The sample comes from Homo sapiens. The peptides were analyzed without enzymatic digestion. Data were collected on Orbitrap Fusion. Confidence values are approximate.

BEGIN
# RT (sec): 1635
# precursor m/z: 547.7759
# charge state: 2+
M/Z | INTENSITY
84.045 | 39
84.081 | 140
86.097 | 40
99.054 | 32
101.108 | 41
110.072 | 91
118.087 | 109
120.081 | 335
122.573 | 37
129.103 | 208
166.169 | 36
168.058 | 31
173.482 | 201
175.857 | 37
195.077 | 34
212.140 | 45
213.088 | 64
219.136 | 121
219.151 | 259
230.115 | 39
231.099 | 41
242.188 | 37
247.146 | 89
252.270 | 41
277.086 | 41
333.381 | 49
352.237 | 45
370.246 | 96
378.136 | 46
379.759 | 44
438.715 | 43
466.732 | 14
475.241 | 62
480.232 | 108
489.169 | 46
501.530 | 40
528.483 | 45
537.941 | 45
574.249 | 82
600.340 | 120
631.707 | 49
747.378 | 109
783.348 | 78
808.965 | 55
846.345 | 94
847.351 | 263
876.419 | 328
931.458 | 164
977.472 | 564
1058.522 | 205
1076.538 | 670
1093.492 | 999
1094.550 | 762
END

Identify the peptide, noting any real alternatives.
KIQTEM(+15.99)ETV (confident, 99%)

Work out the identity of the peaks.
118.087 [y1], 219.136 [y2], 242.188 [b2], 370.246 [b3], 600.340 [b5], 747.378 [b6], 876.419 [b7], 438.715 [b7^2], 977.472 [b8], 352.237 [b3-18], 480.232 [b8-18^2], 101.108 [a1], 1094.550 [precursor], 378.136 [internal-TEM(+15.99)], 84.045 [imm(E-18)], 84.081 [imm(K-17)], 86.097 [imm(L/I)]